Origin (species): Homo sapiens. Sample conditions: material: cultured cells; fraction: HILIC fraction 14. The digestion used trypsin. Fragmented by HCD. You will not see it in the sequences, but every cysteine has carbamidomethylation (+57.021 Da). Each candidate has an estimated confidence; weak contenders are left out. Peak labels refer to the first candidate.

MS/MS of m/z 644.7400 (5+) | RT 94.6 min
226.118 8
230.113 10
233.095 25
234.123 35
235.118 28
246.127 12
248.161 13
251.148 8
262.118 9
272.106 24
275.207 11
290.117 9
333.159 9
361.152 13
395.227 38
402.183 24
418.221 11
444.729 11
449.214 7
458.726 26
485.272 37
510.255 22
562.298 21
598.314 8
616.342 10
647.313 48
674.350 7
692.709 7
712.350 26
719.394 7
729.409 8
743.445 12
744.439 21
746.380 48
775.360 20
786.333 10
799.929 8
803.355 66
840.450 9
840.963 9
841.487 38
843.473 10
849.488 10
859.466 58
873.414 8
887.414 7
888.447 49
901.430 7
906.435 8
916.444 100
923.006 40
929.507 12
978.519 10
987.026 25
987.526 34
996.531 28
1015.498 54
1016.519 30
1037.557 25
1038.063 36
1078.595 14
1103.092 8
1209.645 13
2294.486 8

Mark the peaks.
internal PQ (226.118) | internal TGA (230.113) | internal MT (233.095) | a2 (234.123) | y2 (248.161) | internal LH (251.148) | b2 (262.118) | internal MTG-H2O (272.106) | internal MTG (290.117) | internal MTGA (361.152) | y3 (395.227) | b6^2+ (402.183) | b3 (418.221) | b7^2+ (458.726) | y4 (510.255) | y5 (647.313) | y6 (746.380) | a6 (775.360) | b6-NH3 (786.333) | b6 (803.355) | y7 (859.466) | a7 (888.447) | b16-H2O^2+ (906.435) | b7 (916.444) | y16^2+ (923.006) | y8-H2O (978.519) | y18^2+ (987.026) | y18^2+ iso1 (987.526) | y8 (996.531) | b8 (1015.498) | y19^2+ (1037.557) | y19^2+ iso1 (1038.063) | y20^2+ (1103.092)

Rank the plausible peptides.
NFRPQCLVMTGAPNSRPALLHLVHDFTK
Match confidence: firm

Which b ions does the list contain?
b2, b3, b6, b7 and b8.

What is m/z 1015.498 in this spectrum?
The identity of the m/z 1015.498 peak is b8: the first 8 residues (NFRPQCLV), charge 1+.

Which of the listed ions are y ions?
y2, y3, y4, y5, y6, y7, y8, y16, y18, y19 and y20.